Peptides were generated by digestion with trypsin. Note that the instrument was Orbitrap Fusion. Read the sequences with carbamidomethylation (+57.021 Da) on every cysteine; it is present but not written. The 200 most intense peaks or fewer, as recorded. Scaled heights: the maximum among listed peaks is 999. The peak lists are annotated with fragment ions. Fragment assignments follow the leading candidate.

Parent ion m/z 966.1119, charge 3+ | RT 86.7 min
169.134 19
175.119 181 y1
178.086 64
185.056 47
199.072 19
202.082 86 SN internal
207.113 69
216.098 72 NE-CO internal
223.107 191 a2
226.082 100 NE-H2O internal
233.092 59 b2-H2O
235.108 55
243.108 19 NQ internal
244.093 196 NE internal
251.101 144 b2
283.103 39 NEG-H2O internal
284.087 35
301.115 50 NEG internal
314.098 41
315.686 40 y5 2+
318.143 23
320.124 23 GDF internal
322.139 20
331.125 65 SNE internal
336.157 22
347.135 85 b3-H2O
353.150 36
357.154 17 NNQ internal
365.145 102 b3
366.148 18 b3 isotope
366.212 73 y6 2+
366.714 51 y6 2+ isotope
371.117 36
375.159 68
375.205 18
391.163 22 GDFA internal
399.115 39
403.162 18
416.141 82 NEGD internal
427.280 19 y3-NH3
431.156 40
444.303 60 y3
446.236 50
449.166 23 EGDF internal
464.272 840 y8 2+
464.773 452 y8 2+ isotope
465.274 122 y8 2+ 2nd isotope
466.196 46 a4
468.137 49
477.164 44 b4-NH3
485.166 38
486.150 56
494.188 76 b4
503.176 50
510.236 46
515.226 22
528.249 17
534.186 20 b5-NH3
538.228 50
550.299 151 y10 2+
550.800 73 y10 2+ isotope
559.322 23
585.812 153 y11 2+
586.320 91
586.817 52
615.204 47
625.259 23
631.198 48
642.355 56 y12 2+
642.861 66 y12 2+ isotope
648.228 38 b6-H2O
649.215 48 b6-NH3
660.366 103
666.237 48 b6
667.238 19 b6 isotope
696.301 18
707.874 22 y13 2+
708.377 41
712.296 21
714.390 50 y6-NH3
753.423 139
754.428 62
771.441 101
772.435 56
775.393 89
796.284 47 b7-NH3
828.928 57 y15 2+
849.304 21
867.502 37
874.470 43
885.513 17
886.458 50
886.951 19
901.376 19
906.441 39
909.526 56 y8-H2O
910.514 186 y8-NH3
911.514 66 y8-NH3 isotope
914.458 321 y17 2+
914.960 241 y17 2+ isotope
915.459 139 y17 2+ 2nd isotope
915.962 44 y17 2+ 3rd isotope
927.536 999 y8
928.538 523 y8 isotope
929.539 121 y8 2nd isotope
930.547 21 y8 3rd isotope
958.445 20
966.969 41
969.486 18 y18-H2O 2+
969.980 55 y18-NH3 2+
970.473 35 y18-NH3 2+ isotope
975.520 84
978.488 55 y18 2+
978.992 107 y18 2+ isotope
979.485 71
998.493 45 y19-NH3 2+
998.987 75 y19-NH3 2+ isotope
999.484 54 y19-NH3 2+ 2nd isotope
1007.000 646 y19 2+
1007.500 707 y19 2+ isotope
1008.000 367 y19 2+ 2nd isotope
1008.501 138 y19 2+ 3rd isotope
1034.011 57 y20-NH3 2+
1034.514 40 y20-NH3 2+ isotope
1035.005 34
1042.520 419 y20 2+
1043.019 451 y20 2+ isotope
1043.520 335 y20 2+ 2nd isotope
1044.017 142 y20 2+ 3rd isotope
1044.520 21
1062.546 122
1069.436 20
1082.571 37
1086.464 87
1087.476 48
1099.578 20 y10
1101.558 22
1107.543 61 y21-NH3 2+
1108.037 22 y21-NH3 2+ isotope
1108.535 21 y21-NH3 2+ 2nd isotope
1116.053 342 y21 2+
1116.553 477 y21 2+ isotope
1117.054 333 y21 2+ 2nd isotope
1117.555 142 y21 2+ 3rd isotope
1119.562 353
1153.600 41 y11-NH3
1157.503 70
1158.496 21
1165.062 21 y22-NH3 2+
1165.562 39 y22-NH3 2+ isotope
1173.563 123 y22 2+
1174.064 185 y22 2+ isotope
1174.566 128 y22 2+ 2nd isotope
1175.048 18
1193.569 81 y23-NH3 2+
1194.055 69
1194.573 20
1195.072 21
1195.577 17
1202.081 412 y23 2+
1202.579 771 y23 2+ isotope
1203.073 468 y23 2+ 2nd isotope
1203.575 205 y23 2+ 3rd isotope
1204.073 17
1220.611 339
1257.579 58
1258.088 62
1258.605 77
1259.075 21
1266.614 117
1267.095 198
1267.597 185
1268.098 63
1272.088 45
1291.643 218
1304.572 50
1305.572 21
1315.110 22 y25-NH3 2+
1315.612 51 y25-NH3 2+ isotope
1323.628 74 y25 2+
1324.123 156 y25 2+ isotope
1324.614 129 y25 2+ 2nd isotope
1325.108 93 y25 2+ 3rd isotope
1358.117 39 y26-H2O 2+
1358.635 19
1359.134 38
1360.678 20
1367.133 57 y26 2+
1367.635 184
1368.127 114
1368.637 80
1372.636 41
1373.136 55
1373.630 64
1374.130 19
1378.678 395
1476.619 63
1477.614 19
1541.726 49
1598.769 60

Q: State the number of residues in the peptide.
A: Residues: 27.

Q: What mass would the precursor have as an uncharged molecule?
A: First m/z − 1.00728, then × 3: 2895.314 Da.

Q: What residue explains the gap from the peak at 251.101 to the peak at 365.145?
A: They sit 114.044 apart, and that matches asparagine (N) (residue mass 114.043).

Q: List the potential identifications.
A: YSNEGDFAGQGNNQMLAGDPVTGEIRR (confident)

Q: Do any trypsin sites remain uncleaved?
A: Yes, 1; the enzyme did not cut after R26.

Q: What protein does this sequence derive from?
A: Twin-arginine translocation pathway signal sequence domain protein (SPO1860, Q5LSA8, Ruegeria pomeroyi), residues 540 to 566.

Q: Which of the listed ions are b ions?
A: b2, b3, b4 and b6.